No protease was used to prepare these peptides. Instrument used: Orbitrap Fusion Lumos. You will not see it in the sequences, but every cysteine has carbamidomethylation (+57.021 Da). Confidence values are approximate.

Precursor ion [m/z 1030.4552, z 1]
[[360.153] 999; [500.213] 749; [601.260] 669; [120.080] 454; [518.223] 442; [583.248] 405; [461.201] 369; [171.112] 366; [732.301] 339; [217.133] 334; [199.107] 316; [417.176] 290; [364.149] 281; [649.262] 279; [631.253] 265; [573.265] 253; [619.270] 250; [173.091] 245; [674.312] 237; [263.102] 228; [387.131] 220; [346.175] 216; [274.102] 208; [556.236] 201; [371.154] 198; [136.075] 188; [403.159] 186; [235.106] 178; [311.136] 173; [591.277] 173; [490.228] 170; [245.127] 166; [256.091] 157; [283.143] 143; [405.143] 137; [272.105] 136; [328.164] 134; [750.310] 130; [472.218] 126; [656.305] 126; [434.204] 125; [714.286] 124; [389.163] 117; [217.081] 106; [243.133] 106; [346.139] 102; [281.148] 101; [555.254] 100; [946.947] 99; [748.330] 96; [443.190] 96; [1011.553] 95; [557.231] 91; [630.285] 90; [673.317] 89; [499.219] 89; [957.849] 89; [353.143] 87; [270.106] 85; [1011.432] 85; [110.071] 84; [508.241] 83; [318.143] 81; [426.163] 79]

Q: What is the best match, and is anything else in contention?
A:
1. TPFDGTMVY (99%)

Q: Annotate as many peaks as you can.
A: imm F 120.080, imm Y 136.075, a2 171.112, b2 199.107, int(DGT-H2O) 256.091, int(DGT) 274.102, y2 281.148, b3 346.175, int(PFD) 360.153, int(DGTM) 405.143, int(PFDG) 417.176, b4-H2O 443.190, b4 461.201, a5 490.228, b5-H2O 500.213, b5 518.223, a6 591.277, b6-H2O 601.260, b6 619.270, int(PFDGTM) 649.262, b7-H2O 732.301, b7 750.310

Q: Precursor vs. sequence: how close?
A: With a calculated m/z of 1030.4550, the error comes to +0.2 ppm.

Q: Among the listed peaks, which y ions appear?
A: y2.

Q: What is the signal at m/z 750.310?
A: Ion b7 is the peak at m/z 750.310: the first 7 residues (TPFDGTM), charge 1+.